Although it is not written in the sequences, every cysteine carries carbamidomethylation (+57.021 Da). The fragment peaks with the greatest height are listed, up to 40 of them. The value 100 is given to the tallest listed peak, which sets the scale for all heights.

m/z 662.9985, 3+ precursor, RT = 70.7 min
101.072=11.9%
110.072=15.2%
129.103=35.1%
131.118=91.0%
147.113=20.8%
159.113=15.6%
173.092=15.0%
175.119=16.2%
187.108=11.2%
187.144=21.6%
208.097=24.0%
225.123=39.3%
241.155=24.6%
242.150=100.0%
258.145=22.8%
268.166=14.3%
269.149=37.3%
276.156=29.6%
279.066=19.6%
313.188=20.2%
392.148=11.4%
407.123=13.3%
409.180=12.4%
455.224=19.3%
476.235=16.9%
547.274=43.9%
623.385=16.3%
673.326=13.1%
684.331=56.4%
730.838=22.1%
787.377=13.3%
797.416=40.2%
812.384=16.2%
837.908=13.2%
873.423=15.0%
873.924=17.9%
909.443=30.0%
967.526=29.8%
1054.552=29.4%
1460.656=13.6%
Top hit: LQATLDM[+31.9898]QSGIIHAAEEK (90%)
Precursor mass error: +0.4 ppm; Bonds covered: 13 of 17; Protein's organism: Homo sapiens; Stretches of unproven order: L1-Q2, M7-Q8, G10-I11, A15-E16
Fragment ions: [(147.11, "y1"), (276.16, "y2"), (476.24, "y4"), (547.27, "y5"), (684.33, "y6"), (797.42, "y7"), (967.53, "y9"), (1054.55, "y10"), (673.33, "y12 2+"), (730.84, "y13 2+"), (787.38, "y14 2+"), (837.91, "y15 2+"), (873.42, "y16 2+"), (242.15, "b2"), (313.19, "b3"), (129.10, "y1-H2O"), (258.15, "y2-H2O"), (225.12, "b2-NH3"), (173.09, "internal AT"), (279.07, "internal DM[+31.9898]"), (392.15, "internal LDM[+31.9898]"), (407.12, "internal DM[+31.9898]Q"), (409.18, "internal HAAE"), (101.07, "imm(Q)"), (110.07, "imm(H)"), (873.92, "y16 2+ 13C")]

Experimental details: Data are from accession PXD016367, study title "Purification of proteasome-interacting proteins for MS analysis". Derived from Homo sapiens. Recorded for this sample: strain: HCT116; material: cells; genotype: PSMD6-EGFP-3xFLAG knock-in (homozygous); treatment: formaldehyde cross-linking 0.2%; extract: anti-FLAG pull-down, FLAG peptide elution. Protease used: trypsin. Fragmentation by HCD; spectra measured on Q Exactive.